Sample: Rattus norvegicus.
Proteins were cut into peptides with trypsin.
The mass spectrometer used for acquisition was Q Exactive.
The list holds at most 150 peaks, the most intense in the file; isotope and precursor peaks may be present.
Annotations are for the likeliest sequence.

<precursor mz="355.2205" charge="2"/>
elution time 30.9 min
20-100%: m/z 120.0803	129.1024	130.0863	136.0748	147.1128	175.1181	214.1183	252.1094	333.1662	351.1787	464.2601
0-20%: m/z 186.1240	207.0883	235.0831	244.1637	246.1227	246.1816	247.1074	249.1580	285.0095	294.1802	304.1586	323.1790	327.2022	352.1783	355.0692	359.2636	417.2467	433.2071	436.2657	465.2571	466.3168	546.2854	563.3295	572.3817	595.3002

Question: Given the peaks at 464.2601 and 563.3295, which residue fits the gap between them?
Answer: The difference is 99.0694, which corresponds to valine (V), residue mass 99.0684.

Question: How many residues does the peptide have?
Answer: 7 amino acid residues.

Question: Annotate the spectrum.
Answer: 129.1024 a(2), 130.0863 y(1)-NH3, 147.1128 y(1), 246.1816 y(2), 333.1662 b(4)-H2O, 351.1787 b(4), 352.1783 b(4) iso1, 359.2636 y(3), 436.2657 a(5), 464.2601 b(5), 563.3295 b(6)

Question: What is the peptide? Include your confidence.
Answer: GVHGLVK - 90%

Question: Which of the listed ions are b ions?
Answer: b4, b5 and b6.

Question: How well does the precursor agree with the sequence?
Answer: The deviation from the calculated m/z of 355.2214 is -2.6 ppm.